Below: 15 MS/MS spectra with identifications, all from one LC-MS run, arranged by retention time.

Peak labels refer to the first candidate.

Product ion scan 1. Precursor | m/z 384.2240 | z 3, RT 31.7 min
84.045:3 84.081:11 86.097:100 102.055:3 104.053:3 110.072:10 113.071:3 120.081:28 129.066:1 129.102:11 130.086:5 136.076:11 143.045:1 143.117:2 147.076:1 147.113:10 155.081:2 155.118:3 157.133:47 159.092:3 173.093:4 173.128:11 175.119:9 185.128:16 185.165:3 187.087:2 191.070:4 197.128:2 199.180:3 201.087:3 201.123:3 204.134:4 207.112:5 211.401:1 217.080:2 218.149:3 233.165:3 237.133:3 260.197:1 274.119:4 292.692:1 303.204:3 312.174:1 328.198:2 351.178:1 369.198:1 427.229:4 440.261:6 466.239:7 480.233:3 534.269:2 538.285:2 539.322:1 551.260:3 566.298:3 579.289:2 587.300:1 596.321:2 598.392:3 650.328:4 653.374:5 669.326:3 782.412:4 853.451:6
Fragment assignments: Imm-E-H2O at 84.05, Imm-K-NH3 at 84.08, Imm-L/I at 86.10, Imm-E at 102.06, Imm-H at 110.07, y1-H2O at 129.10, y1-NH3 at 130.09, y1 at 147.11, a2 at 157.13, int AE-CO at 173.09, b2 at 185.13, int AE at 201.09, y2 at 204.13, int VH at 237.13, y3 at 303.20, int NVH at 351.18, y8++ at 427.23, y4 at 440.26, y6 at 653.37, y7 at 782.41, y8 at 853.45
Top hit: AIIAENVHVGK (prob. 99%)
Elemental formula: C51H87N15O15
Cleavages seen: 8 of 10
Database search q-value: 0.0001
Neutral mass: 1149.650 Da

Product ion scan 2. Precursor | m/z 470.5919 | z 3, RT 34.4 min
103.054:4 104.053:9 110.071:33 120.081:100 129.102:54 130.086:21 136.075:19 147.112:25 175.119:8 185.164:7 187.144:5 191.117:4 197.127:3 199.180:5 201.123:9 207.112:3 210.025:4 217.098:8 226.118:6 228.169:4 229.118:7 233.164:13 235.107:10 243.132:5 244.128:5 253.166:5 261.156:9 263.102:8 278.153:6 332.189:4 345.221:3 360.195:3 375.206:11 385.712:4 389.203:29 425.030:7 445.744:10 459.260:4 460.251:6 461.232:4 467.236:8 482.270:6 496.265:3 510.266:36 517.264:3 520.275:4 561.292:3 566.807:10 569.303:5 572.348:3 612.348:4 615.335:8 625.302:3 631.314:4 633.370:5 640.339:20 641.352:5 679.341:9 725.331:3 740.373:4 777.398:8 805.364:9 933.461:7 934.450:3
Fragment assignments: Imm-M at 104.05, Imm-H at 110.07, b2-NH3++ at 120.08, y1-H2O at 129.10, y1-NH3 at 130.09, y1 at 147.11, b4-NH3++ at 226.12, int IE at 243.13, y2 at 278.15, y6++ at 385.71, b7++ at 389.20, b8++ at 445.74, b9++ at 510.27, y4 at 520.28, b10++ at 566.81, b5 at 569.30, a6 at 612.35, b6 at 640.34, b7 at 777.40
Top hit: VRPDTAHIELMK (prob. 98%)
Elemental formula: C61H104N18O18S
Cleavages seen: 7 of 11
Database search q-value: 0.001
Neutral mass: 1408.754 Da

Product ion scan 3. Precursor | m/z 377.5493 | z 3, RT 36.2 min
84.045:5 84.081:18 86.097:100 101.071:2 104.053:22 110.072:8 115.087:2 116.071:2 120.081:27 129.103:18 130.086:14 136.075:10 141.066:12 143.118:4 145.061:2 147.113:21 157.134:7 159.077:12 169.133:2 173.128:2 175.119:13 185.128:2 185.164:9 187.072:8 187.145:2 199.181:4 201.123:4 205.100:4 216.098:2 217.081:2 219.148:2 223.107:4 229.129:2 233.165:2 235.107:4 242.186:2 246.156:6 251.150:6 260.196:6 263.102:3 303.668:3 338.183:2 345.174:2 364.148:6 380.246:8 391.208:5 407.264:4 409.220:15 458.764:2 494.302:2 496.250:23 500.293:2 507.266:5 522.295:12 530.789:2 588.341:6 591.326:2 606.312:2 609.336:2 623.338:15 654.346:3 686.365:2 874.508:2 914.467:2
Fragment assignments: Imm-L/I at 86.10, Imm-H at 110.07, Imm-Y at 136.08, int SA-H2O at 141.07, int AI-CO at 157.13, int SA at 159.08, int LS-CO at 173.13, y1 at 175.12, int AI at 185.13, int LS at 201.12, y2-NH3 at 229.13, int YA at 235.11, y2 at 246.16, b2 at 251.15, b3 at 338.18, b4-H2O at 391.21, b4 at 409.22, y4 at 496.25, y5-H2O at 591.33, y5 at 609.34
Top hit: LHSAILSYAR (prob. 99%)
Elemental formula: C51H83N15O14
Cleavages seen: 7 of 9
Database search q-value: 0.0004
Neutral mass: 1129.626 Da

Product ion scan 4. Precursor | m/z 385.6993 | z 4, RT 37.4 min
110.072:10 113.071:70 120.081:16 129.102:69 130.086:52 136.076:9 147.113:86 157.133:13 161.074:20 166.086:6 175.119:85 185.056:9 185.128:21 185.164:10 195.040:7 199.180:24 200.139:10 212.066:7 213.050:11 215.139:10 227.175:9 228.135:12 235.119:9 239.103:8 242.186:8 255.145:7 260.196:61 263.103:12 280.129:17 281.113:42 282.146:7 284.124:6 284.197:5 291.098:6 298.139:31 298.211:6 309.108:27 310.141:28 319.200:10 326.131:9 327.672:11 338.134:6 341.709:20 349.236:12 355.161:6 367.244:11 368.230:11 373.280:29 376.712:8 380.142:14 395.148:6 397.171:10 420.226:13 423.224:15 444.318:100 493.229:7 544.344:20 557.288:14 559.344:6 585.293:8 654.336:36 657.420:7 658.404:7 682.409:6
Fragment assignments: Imm-H at 110.07, y1-H2O at 129.10, y1-NH3 at 130.09, y1 at 147.11, a2 at 161.07, y2-H2O at 242.19, y2 at 260.20, y5++ at 327.67, int PHC(cam) at 395.15, y3 at 420.23, y4 at 557.29, y5 at 654.34
Top hit: GMNDKLNIPHC(cam)IK (prob. 90%)
Elemental formula: C65H110N20O19S2
Cleavages seen: 5 of 12
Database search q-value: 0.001
Neutral mass: 1538.768 Da

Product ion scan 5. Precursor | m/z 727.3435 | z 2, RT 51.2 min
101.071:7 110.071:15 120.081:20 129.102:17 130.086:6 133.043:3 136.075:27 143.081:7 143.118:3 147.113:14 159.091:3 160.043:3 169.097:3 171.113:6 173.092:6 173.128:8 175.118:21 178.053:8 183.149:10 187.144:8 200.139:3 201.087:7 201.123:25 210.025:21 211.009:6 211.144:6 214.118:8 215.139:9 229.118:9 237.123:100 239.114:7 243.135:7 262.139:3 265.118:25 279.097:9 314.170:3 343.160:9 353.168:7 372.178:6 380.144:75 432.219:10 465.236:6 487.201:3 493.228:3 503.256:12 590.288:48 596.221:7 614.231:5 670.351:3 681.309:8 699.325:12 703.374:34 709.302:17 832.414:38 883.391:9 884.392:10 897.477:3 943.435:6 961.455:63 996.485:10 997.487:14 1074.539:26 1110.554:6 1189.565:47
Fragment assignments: Imm-Q at 101.07, Imm-Y at 136.08, int AE-CO at 173.09, int IS-CO at 173.13, y1 at 175.12, int AE at 201.09, int IS at 201.12, int IE-CO at 215.14, int DI at 229.12, a2 at 237.12, int IE at 243.14, b2 at 265.12, int YD at 279.10, int IEE at 372.18, b3 at 380.14, y3 at 432.22, a4 at 465.24, int DIEE at 487.20, b4 at 493.23, y4 at 503.26, y5 at 590.29, y6 at 703.37, y7 at 832.41, y8 at 961.46, y9 at 1074.54, y10 at 1189.57
Top hit: TYDIEEISAEQR (prob. 99%)
Elemental formula: C61H96N16O25
Cleavages seen: 9 of 11
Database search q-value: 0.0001
Neutral mass: 1452.672 Da

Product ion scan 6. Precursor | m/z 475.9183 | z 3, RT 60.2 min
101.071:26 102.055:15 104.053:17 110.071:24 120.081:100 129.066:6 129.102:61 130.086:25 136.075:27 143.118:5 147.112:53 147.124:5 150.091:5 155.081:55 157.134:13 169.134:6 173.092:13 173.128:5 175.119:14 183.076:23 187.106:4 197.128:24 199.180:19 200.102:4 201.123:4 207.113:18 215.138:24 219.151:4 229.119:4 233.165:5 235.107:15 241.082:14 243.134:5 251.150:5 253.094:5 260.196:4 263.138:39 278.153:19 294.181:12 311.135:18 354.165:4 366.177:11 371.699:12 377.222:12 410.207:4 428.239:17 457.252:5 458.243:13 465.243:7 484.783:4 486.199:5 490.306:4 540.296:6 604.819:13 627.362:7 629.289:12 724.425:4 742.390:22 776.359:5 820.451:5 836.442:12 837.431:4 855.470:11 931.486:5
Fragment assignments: Imm-Q at 101.07, a1 at 102.06, Imm-M at 104.05, Imm-H at 110.07, y1-H2O at 129.10, y1-NH3 at 130.09, y1 at 147.11, a2 at 173.09, b2-H2O at 183.08, y2 at 278.15, b3-H2O at 311.14, int IDH at 366.18, y6++ at 371.70, y3 at 377.22, y7++ at 428.24, int DHLV at 465.24, y8++ at 484.78, y4 at 490.31, y9-H2O++ at 540.30, y10-NH3++ at 604.82, y5 at 627.36, y6 at 742.39, y7 at 855.47
Top hit: EAQELIDHLVMK (prob. 99%)
Elemental formula: C62H104N16O20S
Cleavages seen: 8 of 11
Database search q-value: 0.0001
Neutral mass: 1424.733 Da

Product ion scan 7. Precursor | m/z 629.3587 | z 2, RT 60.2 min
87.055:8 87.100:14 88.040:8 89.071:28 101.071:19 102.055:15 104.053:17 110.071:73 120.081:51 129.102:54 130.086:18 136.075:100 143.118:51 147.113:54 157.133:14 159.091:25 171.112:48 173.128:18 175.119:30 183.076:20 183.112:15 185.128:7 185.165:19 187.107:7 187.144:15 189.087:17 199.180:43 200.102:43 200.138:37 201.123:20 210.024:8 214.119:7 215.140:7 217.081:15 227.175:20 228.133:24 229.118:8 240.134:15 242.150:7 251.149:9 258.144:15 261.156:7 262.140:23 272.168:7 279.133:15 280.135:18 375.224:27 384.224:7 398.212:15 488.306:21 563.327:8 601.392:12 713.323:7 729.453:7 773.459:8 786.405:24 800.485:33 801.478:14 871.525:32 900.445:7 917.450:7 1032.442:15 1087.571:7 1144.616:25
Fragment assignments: Imm-D at 88.04, Imm-Q at 101.07, Imm-E at 102.06, y1-H2O at 129.10, y1-NH3 at 130.09, a2 at 143.12, y1 at 147.11, b2 at 171.11, b3-H2O at 240.13, b3 at 258.14, y2 at 262.14, y3 at 375.22, int AAQL at 384.22, y4 at 488.31, y5 at 601.39, y6 at 729.45, y7 at 800.49, y8 at 871.53, y11 at 1144.62
Top hit: LGSEAAQLILDK (prob. 99%)
Elemental formula: C55H96N14O19
Cleavages seen: 11 of 11
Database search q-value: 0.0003
Neutral mass: 1256.703 Da

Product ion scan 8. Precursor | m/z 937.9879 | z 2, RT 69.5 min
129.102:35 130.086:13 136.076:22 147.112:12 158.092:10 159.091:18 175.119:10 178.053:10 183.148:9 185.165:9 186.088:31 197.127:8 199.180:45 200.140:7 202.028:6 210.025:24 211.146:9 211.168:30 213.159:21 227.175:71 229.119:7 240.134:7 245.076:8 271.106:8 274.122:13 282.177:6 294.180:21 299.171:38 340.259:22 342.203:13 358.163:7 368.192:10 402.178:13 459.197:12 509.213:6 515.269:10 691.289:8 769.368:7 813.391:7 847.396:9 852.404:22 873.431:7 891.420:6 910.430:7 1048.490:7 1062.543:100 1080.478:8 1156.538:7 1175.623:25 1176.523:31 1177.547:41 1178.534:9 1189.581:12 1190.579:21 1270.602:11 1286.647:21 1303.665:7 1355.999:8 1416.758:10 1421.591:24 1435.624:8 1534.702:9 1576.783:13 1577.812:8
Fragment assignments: y1-H2O at 129.10, y1-NH3 at 130.09, y1 at 147.11, a2 at 158.09, b2 at 186.09, y2 at 294.18, b3 at 299.17, int C(cam)LQ at 402.18, b4 at 459.20, y7 at 852.40, y9 at 1062.54, y10 at 1175.62, y11-NH3 at 1286.65, y11 at 1303.67, y12 at 1416.76, y13 at 1576.78
Top hit: NAIC(cam)LQLPIGKEDEFK (prob. 99%)
Elemental formula: C83H135N21O26S
Cleavages seen: 9 of 15
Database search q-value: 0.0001
Neutral mass: 1873.961 Da

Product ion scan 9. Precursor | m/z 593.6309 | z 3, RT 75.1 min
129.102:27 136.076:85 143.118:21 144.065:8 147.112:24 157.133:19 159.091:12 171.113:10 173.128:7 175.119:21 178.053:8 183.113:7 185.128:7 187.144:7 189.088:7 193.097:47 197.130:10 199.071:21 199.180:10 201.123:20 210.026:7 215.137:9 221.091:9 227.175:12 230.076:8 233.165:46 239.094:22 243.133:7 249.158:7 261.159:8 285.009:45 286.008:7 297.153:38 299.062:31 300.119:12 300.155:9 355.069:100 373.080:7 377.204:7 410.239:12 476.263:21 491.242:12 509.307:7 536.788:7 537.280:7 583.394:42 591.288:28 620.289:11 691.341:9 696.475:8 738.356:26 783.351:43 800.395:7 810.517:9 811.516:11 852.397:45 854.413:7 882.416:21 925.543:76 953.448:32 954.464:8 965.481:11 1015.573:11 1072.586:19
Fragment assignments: y1-H2O at 129.10, Imm-Y at 136.08, y1 at 147.11, a2 at 189.09, b2-H2O at 199.07, int PAQ at 297.15, b3-H2O at 300.12, int TTP at 300.16, y3 at 377.20, int PAQI at 410.24, y4 at 491.24, int PAQIV at 509.31, y5 at 620.29, y6 at 783.35, y7 at 882.42, y8 at 953.45
Top hit: DTTPAQIVAVYENTEK (prob. 90%)
Elemental formula: C77H123N19O29
Cleavages seen: 7 of 15
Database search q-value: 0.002
Neutral mass: 1777.871 Da

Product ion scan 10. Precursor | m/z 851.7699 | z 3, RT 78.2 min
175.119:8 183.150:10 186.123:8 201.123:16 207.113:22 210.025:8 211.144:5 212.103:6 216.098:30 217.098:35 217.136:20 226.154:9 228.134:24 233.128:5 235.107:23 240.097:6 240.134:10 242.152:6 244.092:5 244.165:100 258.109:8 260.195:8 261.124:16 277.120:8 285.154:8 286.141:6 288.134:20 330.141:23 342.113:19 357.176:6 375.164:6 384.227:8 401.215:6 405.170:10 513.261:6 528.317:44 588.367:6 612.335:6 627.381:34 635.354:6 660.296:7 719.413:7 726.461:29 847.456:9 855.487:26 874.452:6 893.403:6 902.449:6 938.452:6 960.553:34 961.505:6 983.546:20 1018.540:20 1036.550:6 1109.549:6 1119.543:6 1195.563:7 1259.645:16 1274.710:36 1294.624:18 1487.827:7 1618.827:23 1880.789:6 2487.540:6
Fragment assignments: a2 at 207.11, int ASG at 216.10, b2-H2O at 217.10, y2-H2O at 226.15, int GAV at 228.13, int PY-CO at 233.13, b2 at 235.11, int EQ-H2O at 240.10, y2 at 244.17, int EQ at 258.11, int PY at 261.12, int FE at 277.12, int VGGA at 285.15, int GDL at 286.14, b3-H2O at 288.13, int QEV at 357.18, b4-H2O at 375.16, y6 at 528.32, y7 at 627.38, b7-H2O at 660.30, y8 at 726.46, y9 at 855.49, y10 at 983.55, b11 at 1195.56, y12 at 1259.65, b12 at 1294.62, y15 at 1618.83
Top hit: FSASGDLEKPYVFEQEVVGGAVPK (prob. 90%)
Elemental formula: C117H177N27O37
Cleavages seen: 10 of 23
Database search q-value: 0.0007
Neutral mass: 2552.288 Da

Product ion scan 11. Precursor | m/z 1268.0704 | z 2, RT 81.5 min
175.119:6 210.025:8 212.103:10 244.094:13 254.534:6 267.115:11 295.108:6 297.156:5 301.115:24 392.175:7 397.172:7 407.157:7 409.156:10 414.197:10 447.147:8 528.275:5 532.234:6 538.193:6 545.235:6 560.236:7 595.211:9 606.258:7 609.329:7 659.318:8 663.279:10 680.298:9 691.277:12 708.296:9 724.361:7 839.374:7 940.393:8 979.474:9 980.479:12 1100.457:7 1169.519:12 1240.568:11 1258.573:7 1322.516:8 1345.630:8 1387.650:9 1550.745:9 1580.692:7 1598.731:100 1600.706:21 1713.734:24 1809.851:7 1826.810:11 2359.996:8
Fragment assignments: int PN at 212.10, int NE at 244.09, a2 at 267.12, b2 at 295.11, b3 at 409.16, int NEGI at 414.20, b4 at 538.19, b5 at 595.21, y5 at 609.33, a6 at 680.30, b6-NH3 at 691.28, b6 at 708.30, y6 at 724.36, y7 at 839.37, y10 at 1169.52, y11 at 1240.57, precursor-H2O++ at 1258.57, y12 at 1387.65, y14-H2O at 1580.69, y14 at 1598.73, y15 at 1713.73, y16-NH3 at 1809.85, y16 at 1826.81
Top hit: MYNEGILDPNFATQTDDDYIAK isolated at M+1 (prob. 90%)
Elemental formula: C111H164N26O40S
Cleavages seen: 13 of 21
Neutral mass: 2534.126 Da (M+1 peak)

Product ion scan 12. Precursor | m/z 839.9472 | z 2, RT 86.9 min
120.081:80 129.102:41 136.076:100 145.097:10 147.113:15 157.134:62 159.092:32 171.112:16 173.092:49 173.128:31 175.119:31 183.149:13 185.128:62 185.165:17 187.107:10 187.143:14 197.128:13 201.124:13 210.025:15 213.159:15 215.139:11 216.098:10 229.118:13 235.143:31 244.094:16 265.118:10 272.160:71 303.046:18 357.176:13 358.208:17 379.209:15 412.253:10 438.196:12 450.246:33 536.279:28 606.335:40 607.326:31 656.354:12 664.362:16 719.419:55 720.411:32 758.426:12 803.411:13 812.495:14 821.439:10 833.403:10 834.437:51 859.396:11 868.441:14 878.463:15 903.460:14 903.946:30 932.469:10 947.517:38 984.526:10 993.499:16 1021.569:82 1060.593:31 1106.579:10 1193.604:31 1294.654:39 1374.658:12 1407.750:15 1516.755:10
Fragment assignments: Imm-F at 120.08, y1-H2O at 129.10, a2 at 145.10, y1 at 147.11, b2 at 173.09, y2-NH3 at 187.11, b3 at 272.16, y5 at 536.28, y6 at 607.33, y7 at 720.41, y9 at 878.46, y10 at 993.50, y11 at 1106.58, y12 at 1193.60, y13 at 1294.65, y14 at 1407.75
Top hit: TAVITSIDSALAGFQGK (prob. 90%)
Elemental formula: C74H123N19O25
Cleavages seen: 11 of 16
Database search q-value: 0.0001
Neutral mass: 1677.880 Da

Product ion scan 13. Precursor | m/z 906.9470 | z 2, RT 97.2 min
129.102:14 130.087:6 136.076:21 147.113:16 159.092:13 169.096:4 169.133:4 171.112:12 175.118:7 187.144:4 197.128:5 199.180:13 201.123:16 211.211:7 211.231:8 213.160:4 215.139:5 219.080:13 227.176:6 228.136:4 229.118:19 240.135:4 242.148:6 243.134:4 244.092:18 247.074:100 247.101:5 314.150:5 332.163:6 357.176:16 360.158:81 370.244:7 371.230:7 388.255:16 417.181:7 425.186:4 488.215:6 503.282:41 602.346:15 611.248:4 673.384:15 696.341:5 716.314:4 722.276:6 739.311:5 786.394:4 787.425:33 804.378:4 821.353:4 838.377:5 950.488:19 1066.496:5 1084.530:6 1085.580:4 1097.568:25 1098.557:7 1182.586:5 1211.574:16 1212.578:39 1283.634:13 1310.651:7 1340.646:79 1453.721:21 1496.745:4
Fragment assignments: y1-H2O at 129.10, y1-NH3 at 130.09, Imm-Y at 136.08, y1 at 147.11, int LG at 171.11, int IL-CO at 199.18, int DI-CO at 201.12, a2 at 219.08, int IL at 227.18, int DI at 229.12, int QI at 242.15, int DQ at 244.09, b2 at 247.07, a3 at 332.16, int DQI at 357.18, b3 at 360.16, y3-H2O at 370.24, y3-NH3 at 371.23, y3 at 388.26, y4 at 503.28, y5 at 602.35, y6 at 673.38, y7 at 787.43, y8 at 950.49, y9 at 1097.57, y10 at 1212.58, y11 at 1283.63, y12 at 1340.65, y13 at 1453.72
Top hit: MDILGADFYNAVDQIK (prob. 99%)
Elemental formula: C81H125N19O26S
Cleavages seen: 13 of 15
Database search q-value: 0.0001
Neutral mass: 1811.879 Da

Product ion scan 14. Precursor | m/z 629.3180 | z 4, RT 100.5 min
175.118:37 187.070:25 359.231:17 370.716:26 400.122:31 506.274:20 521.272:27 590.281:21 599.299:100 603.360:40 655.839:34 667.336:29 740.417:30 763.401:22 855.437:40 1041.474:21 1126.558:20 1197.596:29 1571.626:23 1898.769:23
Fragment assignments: y1 at 175.12, b2 at 187.07, y3 at 359.23, y6++ at 370.72, y9++ at 506.27, y11++ at 599.30, y5 at 603.36, y12++ at 655.84, b6-H2O at 667.34, y6 at 740.42, y7 at 855.44, y10 at 1126.56, y11 at 1197.60
Top hit: EGIKEQLDQYLADGVDHMLALR (prob. 90%)
Elemental formula: C109H176N30O36S
Cleavages seen: 10 of 21
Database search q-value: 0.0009
Neutral mass: 2513.243 Da

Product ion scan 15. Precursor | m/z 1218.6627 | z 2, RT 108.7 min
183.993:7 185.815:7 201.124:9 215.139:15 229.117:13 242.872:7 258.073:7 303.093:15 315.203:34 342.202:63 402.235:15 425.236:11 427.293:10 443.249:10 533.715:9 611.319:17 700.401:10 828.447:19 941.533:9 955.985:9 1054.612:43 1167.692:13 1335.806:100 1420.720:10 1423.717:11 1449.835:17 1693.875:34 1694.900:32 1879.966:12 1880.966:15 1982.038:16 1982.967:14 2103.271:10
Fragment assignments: a2 at 201.12, int IT at 215.14, b2 at 229.12, y3 at 315.20, b3 at 342.20, y4 at 402.24, int DIIT at 443.25, y7 at 700.40, y8 at 828.45, y9 at 941.53, y10 at 1054.61, y11 at 1167.69, y13 at 1335.81, y14 at 1449.84, y17 at 1879.97, y17 isotope at 1880.97
Top hit: IDIITWDENPAILIQNALSPAK isolated at M+1 (prob. 90%)
Elemental formula: C111H179N27O34
Cleavages seen: 12 of 21
Neutral mass: 2435.311 Da (M+1 peak)

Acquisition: The peptides result from digestion with trypsin. Mass spectrometer used: Q Exactive HF.